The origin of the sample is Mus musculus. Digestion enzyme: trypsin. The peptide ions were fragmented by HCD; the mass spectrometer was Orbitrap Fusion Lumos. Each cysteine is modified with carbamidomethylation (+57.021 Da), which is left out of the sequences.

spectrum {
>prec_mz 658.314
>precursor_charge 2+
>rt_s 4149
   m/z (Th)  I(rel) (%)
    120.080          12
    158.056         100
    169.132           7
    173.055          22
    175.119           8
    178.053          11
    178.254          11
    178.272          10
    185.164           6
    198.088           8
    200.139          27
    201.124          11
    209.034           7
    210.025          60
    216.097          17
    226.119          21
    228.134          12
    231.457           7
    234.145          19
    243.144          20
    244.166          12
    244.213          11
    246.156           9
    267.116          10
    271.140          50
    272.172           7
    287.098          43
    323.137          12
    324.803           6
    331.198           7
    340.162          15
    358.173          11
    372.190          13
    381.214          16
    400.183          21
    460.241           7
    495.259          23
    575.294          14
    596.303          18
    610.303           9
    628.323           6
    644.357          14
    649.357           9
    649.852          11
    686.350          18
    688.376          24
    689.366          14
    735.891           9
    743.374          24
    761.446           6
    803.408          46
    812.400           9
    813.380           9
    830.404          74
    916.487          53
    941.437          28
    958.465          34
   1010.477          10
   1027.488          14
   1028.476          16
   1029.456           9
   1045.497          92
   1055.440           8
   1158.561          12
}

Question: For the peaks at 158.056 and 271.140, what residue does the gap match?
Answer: Gap 113.084: leucine or isoleucine (L/I), residue mass 113.084.

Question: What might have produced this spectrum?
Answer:
* [+43.0058]-NISQSFTNFSK - 0.90

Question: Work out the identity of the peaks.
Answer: 234.145 y(2) +SK; 381.214 y(3) +F; 495.259 y(4) +N; 596.303 y(5) +T; 743.374 y(6) +F; 372.190 y(6)++; 830.404 y(7) +S; 958.465 y(8) +Q; 1045.497 y(9) +S; 158.056 b(1) +[+43.0058]-N; 271.140 b(2) +I; 358.173 b(3) +S; 812.400 y(7)-H2O; 813.380 y(7)-NH3; 941.437 y(8)-NH3; 1027.488 y(9)-H2O; 1028.476 y(9)-NH3; 340.162 b(3)-H2O; 243.144 a(2); 198.088 int SQ-H2O; 201.124 int IS; 216.097 int SQ; 120.080 imm(F)

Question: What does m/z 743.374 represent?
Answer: The ion y(6) accounts for m/z 743.374: the last 6 residues (FTNFSK), charge 1+.

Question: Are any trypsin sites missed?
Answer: None.

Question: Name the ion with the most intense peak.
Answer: m/z: 158.056 | Ion: b(1) | Description: the first residue (N), charge 1+